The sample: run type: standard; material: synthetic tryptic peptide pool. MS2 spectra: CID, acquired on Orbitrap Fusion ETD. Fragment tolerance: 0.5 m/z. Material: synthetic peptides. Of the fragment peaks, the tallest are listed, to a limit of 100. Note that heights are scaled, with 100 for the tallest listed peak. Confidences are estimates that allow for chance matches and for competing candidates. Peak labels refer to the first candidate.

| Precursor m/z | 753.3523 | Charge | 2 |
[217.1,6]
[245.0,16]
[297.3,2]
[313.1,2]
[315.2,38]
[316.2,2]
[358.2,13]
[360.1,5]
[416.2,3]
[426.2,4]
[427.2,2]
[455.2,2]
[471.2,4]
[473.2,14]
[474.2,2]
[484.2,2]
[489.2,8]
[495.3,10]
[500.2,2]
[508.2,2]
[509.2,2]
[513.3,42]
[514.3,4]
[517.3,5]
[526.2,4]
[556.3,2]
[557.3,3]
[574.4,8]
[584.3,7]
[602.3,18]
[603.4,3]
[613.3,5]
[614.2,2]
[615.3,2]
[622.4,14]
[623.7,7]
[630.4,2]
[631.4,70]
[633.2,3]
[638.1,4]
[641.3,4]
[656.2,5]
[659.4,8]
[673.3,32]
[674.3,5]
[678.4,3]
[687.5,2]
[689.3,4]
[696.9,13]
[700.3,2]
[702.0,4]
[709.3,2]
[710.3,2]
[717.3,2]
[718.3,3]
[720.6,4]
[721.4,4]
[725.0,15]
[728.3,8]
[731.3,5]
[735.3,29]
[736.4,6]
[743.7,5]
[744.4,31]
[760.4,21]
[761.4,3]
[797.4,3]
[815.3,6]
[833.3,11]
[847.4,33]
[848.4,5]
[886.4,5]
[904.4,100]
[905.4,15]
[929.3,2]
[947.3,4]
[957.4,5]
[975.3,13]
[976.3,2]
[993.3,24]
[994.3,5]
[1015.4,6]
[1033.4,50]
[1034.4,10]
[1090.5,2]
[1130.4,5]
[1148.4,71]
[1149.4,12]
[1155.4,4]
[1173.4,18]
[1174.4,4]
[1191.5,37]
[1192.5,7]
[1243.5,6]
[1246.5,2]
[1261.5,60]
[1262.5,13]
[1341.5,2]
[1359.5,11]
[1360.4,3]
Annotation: 315.2 y3; 416.2 y4; 513.3 y5; 673.3 y6; 760.4 y7; 847.4 y8; 904.4 y9; 1033.4 y10; 1148.4 y11; 1261.5 y12; 631.4 y12 2+; 696.9 y13 2+; 245.0 b2; 358.2 b3; 473.2 b4; 602.3 b5; 659.4 b6; 833.3 b8; 993.3 b9; 1090.5 b10; 1191.5 b11; 1359.5 b13; 495.3 y5-H2O; 656.2 y6-NH3; 886.4 y9-H2O; 1015.4 y10-H2O; 1130.4 y11-H2O; 1243.5 y12-H2O; 622.4 y12-H2O 2+; 455.2 b4-H2O; 584.3 b5-H2O; 641.3 b6-H2O; 728.3 b7-H2O; 815.3 b8-H2O; 975.3 b9-H2O; 1173.4 b11-H2O; 1341.5 b13-H2O; 217.1 a2; 718.3 a7; 744.4 precursor-H2O 2+; 474.2 b4 13C; 514.3 y5 13C; 603.4 b5 13C; 674.3 y6 13C; 761.4 y7 13C; 848.4 y8 13C; 905.4 y9 13C; 976.3 b9-H2O 13C; 994.3 b9 13C; 1034.4 y10 13C; 1149.4 y11 13C; 1174.4 b11-H2O 13C; 1192.5 b11 13C; 1262.5 y12 13C; 1360.4 b13 13C
Candidates, best first:
1. LMLDEGSSC[Carbamidomethyl]PTPAK, probability 99%
PTMs: carbamidomethylation on C9 | Precursor mass error: -0.1 ppm | Share of listed intensity explained: 83% | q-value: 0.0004 | Observed mass: 1504.690 Da | Peptide ends: one end was not made by the enzyme | Stretches of unproven order: P12-A13